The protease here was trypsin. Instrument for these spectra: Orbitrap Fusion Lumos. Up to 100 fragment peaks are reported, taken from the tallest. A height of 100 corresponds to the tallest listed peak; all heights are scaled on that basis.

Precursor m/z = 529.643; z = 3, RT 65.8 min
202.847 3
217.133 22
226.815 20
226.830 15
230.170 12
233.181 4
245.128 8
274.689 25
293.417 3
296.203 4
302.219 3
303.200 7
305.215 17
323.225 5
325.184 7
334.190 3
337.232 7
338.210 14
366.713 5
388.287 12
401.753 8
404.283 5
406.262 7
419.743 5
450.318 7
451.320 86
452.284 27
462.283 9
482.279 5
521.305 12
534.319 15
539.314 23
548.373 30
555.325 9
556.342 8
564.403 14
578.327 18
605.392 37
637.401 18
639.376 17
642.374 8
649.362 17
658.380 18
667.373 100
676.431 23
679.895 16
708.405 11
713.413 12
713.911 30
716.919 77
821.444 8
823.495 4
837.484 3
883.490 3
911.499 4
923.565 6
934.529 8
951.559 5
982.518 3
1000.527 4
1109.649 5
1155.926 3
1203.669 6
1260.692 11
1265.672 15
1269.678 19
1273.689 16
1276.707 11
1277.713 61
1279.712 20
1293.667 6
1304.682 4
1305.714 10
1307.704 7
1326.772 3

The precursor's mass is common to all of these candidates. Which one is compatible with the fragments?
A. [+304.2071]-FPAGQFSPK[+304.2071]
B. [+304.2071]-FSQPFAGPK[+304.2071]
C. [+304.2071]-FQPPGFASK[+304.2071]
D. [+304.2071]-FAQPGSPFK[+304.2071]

B, peptide [+304.2071]-FSQPFAGPK[+304.2071]. Matching b and y ions: 4 for A, 11 for B, 2 for C and 2 for D.

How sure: high, 99%
Marked peaks:
- y2²⁺, 274.69
- y3²⁺, 303.20
- cleaved tag, 305.22
- y1, 451.32
- b1, 452.28
- b2-H2O, 521.31
- b2, 539.31
- y2, 548.37
- y3, 605.39
- a3, 639.38
- b3-H2O, 649.36
- b3, 667.37
- y4, 676.43
- y5, 823.50
- b5, 911.50